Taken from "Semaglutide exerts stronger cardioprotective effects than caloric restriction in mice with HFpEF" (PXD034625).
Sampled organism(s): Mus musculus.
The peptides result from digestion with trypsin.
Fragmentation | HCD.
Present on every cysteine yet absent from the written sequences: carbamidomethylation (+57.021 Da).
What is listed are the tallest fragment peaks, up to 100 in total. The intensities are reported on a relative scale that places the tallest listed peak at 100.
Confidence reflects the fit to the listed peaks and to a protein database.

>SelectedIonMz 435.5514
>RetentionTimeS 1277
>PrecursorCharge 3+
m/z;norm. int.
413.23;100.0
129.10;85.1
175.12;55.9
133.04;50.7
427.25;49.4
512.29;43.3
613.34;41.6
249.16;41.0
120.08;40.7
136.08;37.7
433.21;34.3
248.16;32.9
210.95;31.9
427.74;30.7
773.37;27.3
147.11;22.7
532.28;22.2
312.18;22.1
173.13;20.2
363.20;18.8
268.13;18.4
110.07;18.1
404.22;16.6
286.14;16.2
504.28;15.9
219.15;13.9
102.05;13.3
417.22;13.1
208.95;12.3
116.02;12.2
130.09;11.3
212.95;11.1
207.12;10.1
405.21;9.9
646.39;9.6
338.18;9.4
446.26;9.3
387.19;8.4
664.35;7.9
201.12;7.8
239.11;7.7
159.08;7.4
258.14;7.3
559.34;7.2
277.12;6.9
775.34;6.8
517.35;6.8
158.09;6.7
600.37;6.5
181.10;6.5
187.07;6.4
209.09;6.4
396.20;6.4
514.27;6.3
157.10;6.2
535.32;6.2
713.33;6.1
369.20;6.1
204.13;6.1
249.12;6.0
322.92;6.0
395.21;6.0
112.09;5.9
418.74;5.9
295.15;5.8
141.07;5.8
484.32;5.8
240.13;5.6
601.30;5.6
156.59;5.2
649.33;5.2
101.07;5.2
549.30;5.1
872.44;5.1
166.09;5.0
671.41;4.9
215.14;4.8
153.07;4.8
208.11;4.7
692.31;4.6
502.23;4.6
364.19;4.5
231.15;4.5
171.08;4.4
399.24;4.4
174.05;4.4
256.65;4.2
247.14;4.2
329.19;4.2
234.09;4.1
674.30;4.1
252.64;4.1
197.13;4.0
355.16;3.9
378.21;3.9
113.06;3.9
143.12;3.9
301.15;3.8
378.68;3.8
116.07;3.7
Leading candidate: [Formyl]-KEFVCTVTHR
Confidence: low, 45%
Fragment ions: 102.05 -> E immonium, 110.07 -> H immonium, 112.09 -> R-NH3 immonium, 120.08 -> F immonium, 129.10 -> a1, 133.04 -> C(cam) immonium, 156.59 -> y2 2+, 157.10 -> b1, 158.09 -> y1-NH3, 173.13 -> TV-CO internal, 175.12 -> y1, 201.12 -> TV internal, 207.12 -> y3 2+, 219.15 -> FV-CO internal, 239.11 -> TH internal, 247.14 -> FV internal, 249.12 -> EF-CO internal, 256.65 -> y4 2+, 258.14 -> a2, 268.13 -> b2-H2O, 277.12 -> EF internal, 286.14 -> b2, 295.15 -> y2-NH3, 312.18 -> y2, 338.18 -> VTH internal, 378.68 -> y6-NH3 2+, 387.19 -> y6 2+, 395.21 -> y3-H2O, 396.20 -> y3-NH3, 405.21 -> a3, 413.23 -> y3, 433.21 -> b3, 504.28 -> a4, 512.29 -> y4, 514.27 -> b4-H2O, 532.28 -> b4, 613.34 -> y5, 674.30 -> b5-H2O, 692.31 -> b5, 773.37 -> y6, 775.34 -> b6-H2O, 872.44 -> y7